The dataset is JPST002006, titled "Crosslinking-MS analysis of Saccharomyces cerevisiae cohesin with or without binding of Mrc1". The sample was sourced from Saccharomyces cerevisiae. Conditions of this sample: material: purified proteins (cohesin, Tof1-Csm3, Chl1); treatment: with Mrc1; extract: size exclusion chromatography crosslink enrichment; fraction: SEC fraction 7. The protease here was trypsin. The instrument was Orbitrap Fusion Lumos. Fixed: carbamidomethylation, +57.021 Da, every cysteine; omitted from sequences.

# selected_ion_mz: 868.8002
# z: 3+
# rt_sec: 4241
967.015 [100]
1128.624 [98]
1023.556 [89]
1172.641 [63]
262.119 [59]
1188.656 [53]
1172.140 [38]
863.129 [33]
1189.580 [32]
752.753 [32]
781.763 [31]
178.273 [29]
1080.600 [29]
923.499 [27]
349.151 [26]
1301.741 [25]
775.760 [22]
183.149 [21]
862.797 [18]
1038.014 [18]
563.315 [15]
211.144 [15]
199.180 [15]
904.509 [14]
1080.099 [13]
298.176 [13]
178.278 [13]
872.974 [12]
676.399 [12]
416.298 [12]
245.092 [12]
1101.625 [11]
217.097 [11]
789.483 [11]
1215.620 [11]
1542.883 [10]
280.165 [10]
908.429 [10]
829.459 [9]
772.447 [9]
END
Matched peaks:
m/z 967.015: y17^2+
m/z 1128.624: y20^2+
m/z 1023.556: y18^2+
m/z 1172.641: y21^2+ 13C
m/z 262.119: b2
m/z 1188.656: y10
m/z 1172.140: y21^2+
m/z 863.129: precursor-NH3^3+
m/z 752.753: y20^3+
m/z 781.763: y21^3+
m/z 1080.600: y19^2+ 13C
m/z 923.499: y16^2+
m/z 349.151: b3
m/z 1301.741: y11
m/z 183.149: int(PI-CO)
m/z 862.797: precursor-H2O^3+
m/z 211.144: int(PI)
m/z 1080.099: y19^2+
m/z 298.176: int(SPI)
m/z 872.974: y15^2+
m/z 416.298: y3
m/z 245.092: b2-NH3
m/z 1101.625: y9
m/z 1542.883: y13
m/z 280.165: int(SPI-H2O)
m/z 829.459: y14^2+
Rank 1: FNSPIISTSDQLISTNELLDRLK (0.99)
Modifications: none
Chemical formula: C114H190N30O39
Calculated mass: 2603.3806 Da
Mass error: -0.7 ppm
Matched intensity: 79%
Cleavages seen: 13 of 22
Neutral mass: 2603.379 Da
Residues whose order the peaks leave open: F1-N2, Q11-L12, T15-D20, R21-K23